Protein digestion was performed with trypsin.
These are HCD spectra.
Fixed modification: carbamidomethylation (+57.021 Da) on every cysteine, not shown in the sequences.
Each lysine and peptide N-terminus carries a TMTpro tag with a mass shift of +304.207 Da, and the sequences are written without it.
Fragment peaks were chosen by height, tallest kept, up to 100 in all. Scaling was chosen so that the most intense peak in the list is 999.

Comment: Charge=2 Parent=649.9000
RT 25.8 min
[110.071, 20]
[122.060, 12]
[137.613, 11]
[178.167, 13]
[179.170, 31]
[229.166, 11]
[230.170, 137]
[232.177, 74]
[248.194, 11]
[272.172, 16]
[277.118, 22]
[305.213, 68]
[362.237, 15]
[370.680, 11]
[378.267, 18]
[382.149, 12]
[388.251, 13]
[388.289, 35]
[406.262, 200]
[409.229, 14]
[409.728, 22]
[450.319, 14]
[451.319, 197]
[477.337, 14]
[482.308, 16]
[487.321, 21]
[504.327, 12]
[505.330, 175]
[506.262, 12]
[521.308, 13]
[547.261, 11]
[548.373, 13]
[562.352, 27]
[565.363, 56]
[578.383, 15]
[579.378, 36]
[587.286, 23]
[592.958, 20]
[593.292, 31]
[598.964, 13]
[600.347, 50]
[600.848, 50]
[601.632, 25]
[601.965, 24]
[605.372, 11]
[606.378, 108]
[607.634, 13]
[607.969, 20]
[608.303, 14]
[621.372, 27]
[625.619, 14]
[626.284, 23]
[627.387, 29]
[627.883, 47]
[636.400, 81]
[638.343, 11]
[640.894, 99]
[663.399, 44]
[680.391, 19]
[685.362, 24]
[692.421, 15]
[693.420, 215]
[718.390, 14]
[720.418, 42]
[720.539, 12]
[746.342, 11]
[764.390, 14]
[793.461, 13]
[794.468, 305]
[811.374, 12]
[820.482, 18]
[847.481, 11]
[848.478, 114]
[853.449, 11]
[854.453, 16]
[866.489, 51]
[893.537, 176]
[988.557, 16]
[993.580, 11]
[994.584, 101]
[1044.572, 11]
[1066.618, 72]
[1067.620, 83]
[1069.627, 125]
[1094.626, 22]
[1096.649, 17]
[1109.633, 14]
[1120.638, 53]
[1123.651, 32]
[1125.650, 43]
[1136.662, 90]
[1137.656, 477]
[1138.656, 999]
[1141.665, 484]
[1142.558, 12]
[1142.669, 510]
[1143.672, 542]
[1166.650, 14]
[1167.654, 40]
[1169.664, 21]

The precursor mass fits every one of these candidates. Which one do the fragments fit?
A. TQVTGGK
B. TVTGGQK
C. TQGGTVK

TVTGGQK, candidate B.

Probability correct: 0.99
Annotated peaks: 305.213 cleaved tag; 378.267 a1+; 406.262 b1+; 451.319 y1+; 477.337 a2+; 487.321 b2-H2O+; 505.330 b2+; 562.352 y2-NH3+; 578.383 a3+; 579.378 y2+; 606.378 b3+; 636.400 y3+; 640.894 precursor-H2O++; 663.399 b4+; 692.421 a5+; 693.420 y4+; 720.418 b5+; 794.468 y5+; 820.482 a6+; 848.478 b6+; 893.537 y6+